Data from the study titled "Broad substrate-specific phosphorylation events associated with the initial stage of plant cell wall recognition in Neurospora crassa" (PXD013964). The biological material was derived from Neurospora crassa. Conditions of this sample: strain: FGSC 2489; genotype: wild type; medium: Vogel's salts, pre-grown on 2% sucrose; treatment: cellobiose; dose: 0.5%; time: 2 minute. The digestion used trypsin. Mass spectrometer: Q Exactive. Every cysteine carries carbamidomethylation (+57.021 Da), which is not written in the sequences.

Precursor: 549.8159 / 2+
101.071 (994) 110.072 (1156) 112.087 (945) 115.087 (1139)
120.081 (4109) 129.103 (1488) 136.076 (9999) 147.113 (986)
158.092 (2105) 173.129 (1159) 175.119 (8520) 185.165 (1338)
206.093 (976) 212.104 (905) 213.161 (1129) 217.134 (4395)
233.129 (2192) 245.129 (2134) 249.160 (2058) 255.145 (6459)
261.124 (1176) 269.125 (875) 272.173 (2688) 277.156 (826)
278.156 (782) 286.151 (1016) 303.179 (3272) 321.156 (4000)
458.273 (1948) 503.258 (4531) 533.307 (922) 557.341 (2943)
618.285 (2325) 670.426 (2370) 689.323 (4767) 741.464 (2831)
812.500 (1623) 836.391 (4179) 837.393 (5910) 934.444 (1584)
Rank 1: GAGTAAIVSPVR, very high
Modified residues: none
Precursor mass error: -1.9 ppm
Bonds covered: 6 of 11
Source protein: Branched-chain-amino-acid aminotransferase (ilv-6, Q7S699)
Location: 347-358
Peptide ends: one end was not made by the enzyme
Explained peaks: a2 101.071, immonium R-NH3 112.087, a3 158.092, y1 175.119, b4-H2O 269.125, y4 458.273, y5 557.341, y6 670.426, y7 741.464, y8 812.500